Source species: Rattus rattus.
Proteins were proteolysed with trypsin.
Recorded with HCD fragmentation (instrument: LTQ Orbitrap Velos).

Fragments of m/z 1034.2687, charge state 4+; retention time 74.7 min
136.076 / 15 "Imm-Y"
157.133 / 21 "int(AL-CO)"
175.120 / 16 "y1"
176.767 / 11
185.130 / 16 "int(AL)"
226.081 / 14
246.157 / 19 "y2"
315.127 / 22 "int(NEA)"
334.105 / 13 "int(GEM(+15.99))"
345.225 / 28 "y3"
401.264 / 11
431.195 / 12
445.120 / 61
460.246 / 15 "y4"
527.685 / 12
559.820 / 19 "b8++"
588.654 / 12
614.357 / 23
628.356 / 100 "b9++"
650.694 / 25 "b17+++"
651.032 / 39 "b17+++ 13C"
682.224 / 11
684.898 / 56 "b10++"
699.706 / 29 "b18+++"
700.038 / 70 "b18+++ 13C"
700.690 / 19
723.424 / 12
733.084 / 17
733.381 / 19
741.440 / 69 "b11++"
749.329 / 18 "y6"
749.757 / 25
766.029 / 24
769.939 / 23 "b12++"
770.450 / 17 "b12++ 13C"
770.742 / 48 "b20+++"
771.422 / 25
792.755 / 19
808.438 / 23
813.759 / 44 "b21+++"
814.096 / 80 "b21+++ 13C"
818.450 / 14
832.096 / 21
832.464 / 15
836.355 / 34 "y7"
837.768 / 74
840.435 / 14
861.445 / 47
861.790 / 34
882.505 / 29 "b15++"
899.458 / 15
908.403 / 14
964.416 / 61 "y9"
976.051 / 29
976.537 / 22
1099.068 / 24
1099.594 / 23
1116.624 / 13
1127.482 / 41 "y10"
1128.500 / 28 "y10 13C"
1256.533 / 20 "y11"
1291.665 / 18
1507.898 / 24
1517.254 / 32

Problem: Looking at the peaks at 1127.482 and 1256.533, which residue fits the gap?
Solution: Delta = 129.051; match: glutamate (E) (residue mass 129.043).

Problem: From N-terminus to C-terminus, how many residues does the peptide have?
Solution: 37 amino acid residues.

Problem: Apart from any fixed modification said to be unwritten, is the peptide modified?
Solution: Yes, it has an iTRAQ 8-plex tag on the N-terminus, oxidation on M18 and carbamidomethylation on C32.

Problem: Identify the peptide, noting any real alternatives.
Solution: (+304.21)-STDRILGAHILGPGAGEM(+15.99)VNEAALALEYGASC(+57.02)EDVAR (prob. 99%)

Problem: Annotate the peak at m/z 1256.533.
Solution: m/z 1256.533 is identified as y11, representing the last 11 residues (EYGASCEDVAR), charge 1+.

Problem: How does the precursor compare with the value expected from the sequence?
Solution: The theoretical value, m/z 1034.2689, yields a relative error of -0.2 ppm.